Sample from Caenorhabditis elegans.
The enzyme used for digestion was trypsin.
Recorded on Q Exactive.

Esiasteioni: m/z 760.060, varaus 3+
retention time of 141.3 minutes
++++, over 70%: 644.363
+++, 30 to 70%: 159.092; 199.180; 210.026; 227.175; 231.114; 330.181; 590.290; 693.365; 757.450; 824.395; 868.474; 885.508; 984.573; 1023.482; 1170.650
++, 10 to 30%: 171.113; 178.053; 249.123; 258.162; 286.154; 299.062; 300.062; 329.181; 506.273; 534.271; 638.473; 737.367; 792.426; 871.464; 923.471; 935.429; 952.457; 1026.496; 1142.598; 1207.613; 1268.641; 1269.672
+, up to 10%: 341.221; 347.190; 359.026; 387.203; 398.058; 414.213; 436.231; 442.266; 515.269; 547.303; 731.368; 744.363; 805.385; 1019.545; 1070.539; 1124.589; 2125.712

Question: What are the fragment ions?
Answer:
| m/z | ion |
|---|---|
| 347.190 | y3 |
| 590.290 | y5 |
| 737.367 | y6 |
| 824.395 | y7 |
| 952.457 | y8 |
| 1023.482 | y9 |
| 1207.613 | y11 |
| 1026.496 | y20^2+ |
| 227.175 | b2 |
| 341.221 | b4 |
| 871.464 | b9 |
| 436.231 | b9^2+ |
| 1142.598 | b12 |
| 329.181 | y3-18 |
| 515.269 | y4-18 |
| 935.429 | y8-17 |
| 1124.589 | b12-18 |
| 199.180 | a2 |
| 159.092 | imm(W) |

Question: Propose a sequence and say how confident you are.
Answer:
1. LLGGASDKEVTALAQSFGWEAK (99%)

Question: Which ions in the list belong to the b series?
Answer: b2, b4, b9 and b12.

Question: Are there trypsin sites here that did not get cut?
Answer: The enzyme failed to cut after K8, giving a count of 1.